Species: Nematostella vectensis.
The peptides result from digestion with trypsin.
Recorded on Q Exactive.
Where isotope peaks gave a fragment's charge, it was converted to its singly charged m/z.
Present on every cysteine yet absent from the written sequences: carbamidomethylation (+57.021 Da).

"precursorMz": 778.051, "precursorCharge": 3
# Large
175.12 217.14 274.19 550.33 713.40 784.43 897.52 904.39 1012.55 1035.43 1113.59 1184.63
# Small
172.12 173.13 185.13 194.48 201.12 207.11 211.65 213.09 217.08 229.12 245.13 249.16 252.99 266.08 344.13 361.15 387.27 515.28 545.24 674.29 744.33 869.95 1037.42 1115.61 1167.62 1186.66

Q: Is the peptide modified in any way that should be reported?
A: No, there is none to report.

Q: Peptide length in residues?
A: The peptide is 20 residues long.

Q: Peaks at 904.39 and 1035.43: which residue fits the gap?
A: The two peaks differ by 131.04; this matches methionine (M), residue mass 131.04.

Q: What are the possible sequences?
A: MLSCLSPDMLATDLAYYLVR
Certainty: 0.99

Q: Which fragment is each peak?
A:
internal-LS-CO 173.13
y1 175.12
internal-LA 185.13
internal-LS 201.12
internal-PD 213.09
internal-TD 217.08
a2 217.14
internal-DL 229.12
b2 245.13
y2 274.19
internal-PDM 344.13
internal-LSC 361.15
y3 387.27
y4 550.33
b6-H2O 674.29
y5 713.40
y6 784.43
y7 897.52
b8 904.39
y8 1012.55
b9 1035.43
y9 1113.59
y10 1184.63

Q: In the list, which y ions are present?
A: y1, y2, y3, y4, y5, y6, y7, y8, y9 and y10.

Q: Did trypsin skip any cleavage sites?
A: None were missed.